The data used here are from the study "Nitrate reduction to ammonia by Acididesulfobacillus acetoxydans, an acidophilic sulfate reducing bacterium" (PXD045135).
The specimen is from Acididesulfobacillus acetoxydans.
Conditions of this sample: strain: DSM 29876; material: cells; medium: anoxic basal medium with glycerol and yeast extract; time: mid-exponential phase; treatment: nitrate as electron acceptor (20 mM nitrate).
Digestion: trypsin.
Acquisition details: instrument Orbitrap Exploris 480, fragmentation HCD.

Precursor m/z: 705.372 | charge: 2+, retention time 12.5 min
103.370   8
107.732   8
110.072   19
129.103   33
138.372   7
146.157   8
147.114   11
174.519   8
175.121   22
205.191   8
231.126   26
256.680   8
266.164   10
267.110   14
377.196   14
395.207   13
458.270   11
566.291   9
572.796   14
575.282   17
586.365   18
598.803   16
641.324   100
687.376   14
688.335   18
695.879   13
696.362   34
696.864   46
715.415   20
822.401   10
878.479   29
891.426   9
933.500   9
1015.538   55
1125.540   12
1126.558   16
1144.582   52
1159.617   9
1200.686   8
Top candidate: KHEHYEKPSVR
Certainty: 99%
Also possible: n/a
Modifications: none
Elemental formula: C62H96N20O18
Share of listed intensity explained: 64%
Bond coverage: 8 of 10
Protein match: Small ribosomal subunit protein bS21 (rpsU, A0A8S0W5U5)
Taxon: Acididesulfobacillus acetoxydans
Neutral mass: 1408.729 Da
Ion assignments:
110.072: H immonium
175.121: y1
266.164: b2
267.110: HE internal
377.196: b3-H2O
395.207: b3
458.270: y4
572.796: y9 2+
586.365: y5
641.324: y10 2+
696.362: parent-H2O 2+
696.864: parent-NH3 2+
715.415: y6
878.479: y7
1015.538: y8
1126.558: y9-H2O
1144.582: y9